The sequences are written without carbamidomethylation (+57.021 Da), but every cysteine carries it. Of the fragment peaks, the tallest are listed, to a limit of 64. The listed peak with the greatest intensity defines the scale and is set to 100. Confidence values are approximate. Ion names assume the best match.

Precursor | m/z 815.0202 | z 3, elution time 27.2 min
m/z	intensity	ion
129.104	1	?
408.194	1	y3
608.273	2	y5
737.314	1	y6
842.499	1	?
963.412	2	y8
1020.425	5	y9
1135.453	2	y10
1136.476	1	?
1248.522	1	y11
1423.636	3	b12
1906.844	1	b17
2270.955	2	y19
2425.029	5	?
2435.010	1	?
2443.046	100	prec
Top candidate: ATFGCHETYKLDGPEEAECTK 90%
Molecular formula: C103H155N27O38S2
Error: -3.3 ppm
Intensity explained: 93%
Backbone bonds with an ion: 9 of 20
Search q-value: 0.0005
Observed mass: 2442.039 Da

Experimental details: Biological source: Mus musculus. The study identifies urinary proteins that rise when proximal tubular endocytic uptake via megalin is lost. Urine from conditional megalin knockout mice was compared with control mice, and urine from cilastatin-treated C57BL/6J mice with vehicle-treated mice, with four mice per group and two injections per sample. Mouse urinary proteins analysed by semiquantitative LC-MS/MS on a TripleTOF 5600. The sample: material: urine. Protease used: trypsin. Acquired on TripleTOF 5600.